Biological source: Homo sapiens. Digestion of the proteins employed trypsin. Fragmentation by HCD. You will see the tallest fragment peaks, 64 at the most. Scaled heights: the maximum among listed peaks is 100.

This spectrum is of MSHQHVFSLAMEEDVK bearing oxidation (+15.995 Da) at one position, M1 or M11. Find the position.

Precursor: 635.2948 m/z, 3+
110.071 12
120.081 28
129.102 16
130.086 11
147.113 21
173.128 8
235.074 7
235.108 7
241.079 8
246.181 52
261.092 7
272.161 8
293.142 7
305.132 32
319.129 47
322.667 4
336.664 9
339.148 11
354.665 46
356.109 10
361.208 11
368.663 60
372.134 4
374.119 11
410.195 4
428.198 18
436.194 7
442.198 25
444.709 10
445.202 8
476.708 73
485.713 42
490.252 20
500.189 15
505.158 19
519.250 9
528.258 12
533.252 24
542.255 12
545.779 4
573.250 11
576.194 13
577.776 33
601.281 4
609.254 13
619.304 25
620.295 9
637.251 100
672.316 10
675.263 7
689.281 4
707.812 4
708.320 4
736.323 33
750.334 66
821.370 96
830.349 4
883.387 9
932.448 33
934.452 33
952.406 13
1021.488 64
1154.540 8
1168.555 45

When tested against b5 at 637.251, y6 at 750.334 and y7 at 821.370, the placement at M1 holds and the placement at M11 does not. The modification is on M1: M(ox)SHQHVFSLAMEEDVK.

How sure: 0.99
Fragment annotation: y1 (147.113); y2 (246.181); y3 (361.208); y4 (490.252); y6 (750.334); y7 (821.370); y8 (934.452); y9 (1021.488); y10 (1168.555); b2 (235.074); b3 (372.134); b4 (500.189); b5 (637.251); b5++ (319.129); b6 (736.323); b6++ (368.663); b7 (883.387); b7++ (442.198); b8++ (485.713); b9++ (542.255); b10 (1154.540); b10++ (577.776); b12++ (707.812); y1-H2O (129.102); y1-NH3 (130.086); y5-H2O (601.281); b4-CH4SO (436.194); b5-CH4SO (573.250); b8-H2O (952.406); b8-H2O++ (476.708); b9-H2O++ (533.252); a5 (609.254); a6 (708.320); internal-FS (235.108); internal-ME (261.092); internal-SLA (272.161); internal-EED-H2O (356.109); internal-EED (374.119); internal-MEED (505.158); immonium H (110.071); immonium F (120.081)